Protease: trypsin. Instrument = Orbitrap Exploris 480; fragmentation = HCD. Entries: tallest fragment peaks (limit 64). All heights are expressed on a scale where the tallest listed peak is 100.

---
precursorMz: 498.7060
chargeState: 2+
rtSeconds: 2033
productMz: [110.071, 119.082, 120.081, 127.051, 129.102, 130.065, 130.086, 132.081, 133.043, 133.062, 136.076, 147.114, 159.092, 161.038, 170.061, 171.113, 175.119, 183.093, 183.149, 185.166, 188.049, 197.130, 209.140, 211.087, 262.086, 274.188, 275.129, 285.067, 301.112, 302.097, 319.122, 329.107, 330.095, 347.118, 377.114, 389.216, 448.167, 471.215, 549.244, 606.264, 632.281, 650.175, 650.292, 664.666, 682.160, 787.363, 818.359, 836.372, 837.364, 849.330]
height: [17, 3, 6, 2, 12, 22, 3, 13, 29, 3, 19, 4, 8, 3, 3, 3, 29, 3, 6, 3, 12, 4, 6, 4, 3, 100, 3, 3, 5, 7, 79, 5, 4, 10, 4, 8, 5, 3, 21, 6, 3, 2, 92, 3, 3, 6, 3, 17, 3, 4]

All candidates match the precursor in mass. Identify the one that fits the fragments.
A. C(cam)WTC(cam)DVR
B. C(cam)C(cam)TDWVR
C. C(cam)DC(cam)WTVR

The answer is A. Counting the matched b and y ions gives 9 for A, 3 for B and 3 for C.

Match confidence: 0.99
Annotated peaks: 175.119 is y1, 274.188 is y2, 389.216 is y3, 549.244 is y4, 275.129 is y4^2, 650.292 is y5, 836.372 is y6, 347.118 is b2, 448.167 is b3, 632.281 is y5-18, 818.359 is y6-18, 329.107 is b2-18, 133.043 is a1, 319.122 is a2, 262.086 is int(TC(cam)), 377.114 is int(TC(cam)D), 159.092 is imm(W)